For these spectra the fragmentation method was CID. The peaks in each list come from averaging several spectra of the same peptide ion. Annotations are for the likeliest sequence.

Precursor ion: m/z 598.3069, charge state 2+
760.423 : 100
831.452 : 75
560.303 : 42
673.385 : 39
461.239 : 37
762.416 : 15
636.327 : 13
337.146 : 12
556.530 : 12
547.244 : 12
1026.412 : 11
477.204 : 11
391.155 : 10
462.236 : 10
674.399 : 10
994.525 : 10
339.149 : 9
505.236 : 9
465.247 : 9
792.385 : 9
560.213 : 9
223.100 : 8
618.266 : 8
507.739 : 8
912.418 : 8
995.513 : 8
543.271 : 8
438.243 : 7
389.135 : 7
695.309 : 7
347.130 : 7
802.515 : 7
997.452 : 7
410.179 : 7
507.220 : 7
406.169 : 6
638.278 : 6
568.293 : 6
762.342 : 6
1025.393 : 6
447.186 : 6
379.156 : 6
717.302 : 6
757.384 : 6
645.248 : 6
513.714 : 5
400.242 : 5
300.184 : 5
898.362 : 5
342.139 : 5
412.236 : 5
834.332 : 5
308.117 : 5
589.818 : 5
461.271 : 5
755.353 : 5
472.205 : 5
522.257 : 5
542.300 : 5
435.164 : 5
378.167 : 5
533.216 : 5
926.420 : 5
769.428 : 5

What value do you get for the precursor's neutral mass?
The neutral mass is 1194.599 Da, from (m/z − 1.00728) × 2.

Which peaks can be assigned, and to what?
461.24,y4
560.30,y5 +V
673.39,y6 +L
760.42,y7 +S
831.45,y8 +A
994.53,y9 +Y
792.39,b9
542.30,y5-H2O
543.27,y5-NH3
347.13,b4-H2O
618.27,b7-H2O
300.18,int(SLV)
308.12,int(GSY)
379.16,int(GSYA)
462.24,y4 isotope
674.40,y6 isotope
995.51,y9 isotope

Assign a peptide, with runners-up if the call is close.
GGSYASLVGTQR
Probability: 99%
Other contenders: none in contention

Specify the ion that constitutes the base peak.
That's y7 at m/z 760.423, in other words the last 7 residues (SLVGTQR), charge 1+.

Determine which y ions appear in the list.
y4, y5, y6, y7, y8 and y9.

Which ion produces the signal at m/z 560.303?
The identity of the m/z 560.303 peak is y5: the last 5 residues (VGTQR), charge 1+.